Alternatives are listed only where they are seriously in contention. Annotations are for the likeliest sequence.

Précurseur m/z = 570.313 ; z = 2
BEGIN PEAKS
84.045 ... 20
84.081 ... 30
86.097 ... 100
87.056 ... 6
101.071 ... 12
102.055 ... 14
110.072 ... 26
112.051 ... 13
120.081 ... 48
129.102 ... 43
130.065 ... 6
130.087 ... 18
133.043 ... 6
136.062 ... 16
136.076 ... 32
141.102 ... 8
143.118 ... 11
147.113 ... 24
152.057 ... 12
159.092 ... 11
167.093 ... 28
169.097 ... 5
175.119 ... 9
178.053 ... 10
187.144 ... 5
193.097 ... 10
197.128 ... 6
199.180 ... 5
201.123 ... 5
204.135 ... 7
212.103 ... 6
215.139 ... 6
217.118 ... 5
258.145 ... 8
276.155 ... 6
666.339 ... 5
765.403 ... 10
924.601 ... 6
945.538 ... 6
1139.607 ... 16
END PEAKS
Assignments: 147.113 is y1 | 276.155 is y2 | 945.538 is y8 | 666.339 is b5 | 765.403 is b6 | 129.102 is y1-H2O | 130.087 is y1-NH3 | 258.145 is y2-H2O | 167.093 is a1 | 212.103 is int(PN) | 84.045 is Imm-E-H2O | 84.081 is Imm-K-NH3 | 86.097 is Imm-L/I | 87.056 is Imm-N | 102.055 is Imm-E | 110.072 is Imm-H | 120.081 is Imm-F
Sequence: [+57.0215]-HPNFLVVEK (75%); H[+57.0215]PNFLVVEK (10%)
The peaks do not settle the modification site.
Source protein: V-type proton ATPase subunit F (Atp6v1f, Q9D1K2)
Residues: 33-41
Observed mass: 1138.611 Da

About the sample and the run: The sample originates from Mus musculus. Conditions of this sample: strain: NOD; material: pancreatic islets. Proteins were digested with trypsin. Acquisition instrument: timsTOF. Multiply charged fragments may be listed at their singly charged m/z, since the data were charge-deconvoluted.